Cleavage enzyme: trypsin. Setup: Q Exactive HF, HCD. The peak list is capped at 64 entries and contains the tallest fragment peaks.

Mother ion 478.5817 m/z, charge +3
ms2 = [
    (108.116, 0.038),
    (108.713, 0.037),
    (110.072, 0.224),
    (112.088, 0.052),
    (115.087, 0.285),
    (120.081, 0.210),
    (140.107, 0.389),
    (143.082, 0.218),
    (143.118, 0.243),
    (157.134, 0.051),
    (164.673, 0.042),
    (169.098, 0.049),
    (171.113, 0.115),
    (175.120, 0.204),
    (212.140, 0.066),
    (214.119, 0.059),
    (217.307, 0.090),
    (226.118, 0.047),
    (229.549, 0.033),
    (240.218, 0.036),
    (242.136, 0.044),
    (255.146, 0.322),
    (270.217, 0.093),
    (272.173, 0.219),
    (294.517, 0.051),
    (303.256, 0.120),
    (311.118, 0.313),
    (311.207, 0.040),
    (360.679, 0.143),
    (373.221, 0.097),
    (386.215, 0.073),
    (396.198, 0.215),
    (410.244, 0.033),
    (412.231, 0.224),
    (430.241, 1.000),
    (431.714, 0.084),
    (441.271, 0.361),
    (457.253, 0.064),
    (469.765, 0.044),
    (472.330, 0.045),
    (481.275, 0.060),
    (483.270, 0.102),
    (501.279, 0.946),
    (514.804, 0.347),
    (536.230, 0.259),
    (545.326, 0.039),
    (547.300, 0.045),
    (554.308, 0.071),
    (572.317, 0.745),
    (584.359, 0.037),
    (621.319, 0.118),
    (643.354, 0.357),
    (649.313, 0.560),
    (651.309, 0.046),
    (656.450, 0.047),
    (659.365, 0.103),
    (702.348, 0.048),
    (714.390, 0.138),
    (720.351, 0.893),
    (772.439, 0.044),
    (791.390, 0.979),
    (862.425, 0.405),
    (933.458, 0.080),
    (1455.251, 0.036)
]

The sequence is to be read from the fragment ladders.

With a charge of 3+, the precursor at m/z 478.5817 amounts to 1432.723 Da as a neutral molecule.

y series, C-terminal end first, starting from the mass of water plus a proton (19.018):
y1 175.120: +156.102 = R
y2 272.173: +97.053 = P
y3 373.221: +101.048 = T
y4 430.241: +57.020 = G
y5 501.279: +71.038 = A
y6 572.317: +71.038 = A
y7 643.354: +71.037 = A
y8 714.390: +71.036 = A
MH+ exceeds the last y ion by 719.34, corresponding to an unread stretch

b series | from N-terminus | start H+ (1.007):
b2 311.118: +310.111 = tentatively M(+15.99) + Y, order unknown
b 536.230: +225.112 = tentatively P + Q, order unknown
b 649.313: +113.083 = L/I
b 720.351: +71.038 = A
b 791.390: +71.039 = A
b 862.425: +71.035 = A
b 933.458: +71.033 = A

Reading, N- to C-terminus: (310.111 Da)(225.112 Da)LAAAAAGTPR (unresolved stretches are given as masses). Each L may be isoleucine.

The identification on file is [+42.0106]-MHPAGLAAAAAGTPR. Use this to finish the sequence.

Gap 310.111 -> [+42.0106]-MH (310.110)
Gap 225.112 -> PAG (225.111)
The peptide's calculated mass is 1432.725 Da.

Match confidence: 0.99
Peak assignments:
- immonium H, 110.07
- immonium R-NH3, 112.09
- internal AA-CO, 115.09
- internal AA, 143.08
- internal GL-CO, 143.12
- internal PA, 169.10
- internal GL, 171.11
- y1, 175.12
- internal AAA, 214.12
- internal PAG, 226.12
- y5-H2O(2+), 242.14
- y2-NH3, 255.15
- y2, 272.17
- b2, 311.12
- b7(2+), 360.68
- y3, 373.22
- b8(2+), 396.20
- internal PAGLA, 410.24
- y4-H2O, 412.23
- y4, 430.24
- b9(2+), 431.71
- internal PAGLAA, 481.28
- y5-H2O, 483.27
- y5, 501.28
- b5, 536.23
- y6-H2O, 554.31
- y6, 572.32
- a6, 621.32
- y7, 643.35
- b6, 649.31
- y8, 714.39
- b7, 720.35
- b8, 791.39
- b9, 862.43
- b10, 933.46